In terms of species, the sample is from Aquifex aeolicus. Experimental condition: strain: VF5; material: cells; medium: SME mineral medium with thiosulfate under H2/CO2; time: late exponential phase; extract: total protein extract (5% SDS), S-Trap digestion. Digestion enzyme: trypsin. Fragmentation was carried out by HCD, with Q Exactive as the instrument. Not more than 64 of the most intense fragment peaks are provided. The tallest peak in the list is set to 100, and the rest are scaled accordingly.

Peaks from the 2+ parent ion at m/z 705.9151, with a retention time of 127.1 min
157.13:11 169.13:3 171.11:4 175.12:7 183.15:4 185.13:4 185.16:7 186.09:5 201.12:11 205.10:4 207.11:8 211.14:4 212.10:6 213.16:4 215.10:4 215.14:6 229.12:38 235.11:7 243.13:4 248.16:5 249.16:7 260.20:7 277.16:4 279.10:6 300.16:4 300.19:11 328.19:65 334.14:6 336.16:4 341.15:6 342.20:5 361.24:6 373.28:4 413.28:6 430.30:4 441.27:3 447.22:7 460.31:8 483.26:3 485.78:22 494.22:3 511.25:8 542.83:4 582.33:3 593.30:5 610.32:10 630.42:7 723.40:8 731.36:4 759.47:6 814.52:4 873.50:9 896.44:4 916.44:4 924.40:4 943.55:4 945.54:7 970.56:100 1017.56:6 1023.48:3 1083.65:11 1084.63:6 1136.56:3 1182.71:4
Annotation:
248.16,y2 +TK
361.24,y3 +L
460.31,y4 +V
630.42,y6 +GL
759.47,y7 +E
873.50,y8 +N
970.56,y9 +P
485.78,y9++
1182.71,y11 +VL
229.12,b2 +LD
328.19,b3 +V
441.27,b4 +L
201.12,a2
300.19,a3
413.28,a4
171.11,internal-GL
183.15,internal-LP-CO
185.16,internal-VL-CO
211.14,internal-LP
212.10,internal-PN
213.16,internal-VL
215.10,internal-DV
215.14,internal-LT
300.16,internal-EGL
341.15,internal-PNE
511.25,internal-PNEGL
610.32,internal-PNEGLV
Peptide: LDVLPNEGLVLTK
Reliability: 99%
Modifications: none
Mass error: +1.9 ppm
Bonds covered: 9 of 12
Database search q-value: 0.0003
Protein's organism: Aquifex aeolicus
Precursor neutral mass: 1409.816 Da
Cleavage: one end was not made by the enzyme
Residues the ladder does not order: L1-D2, G8-L9, T12-K13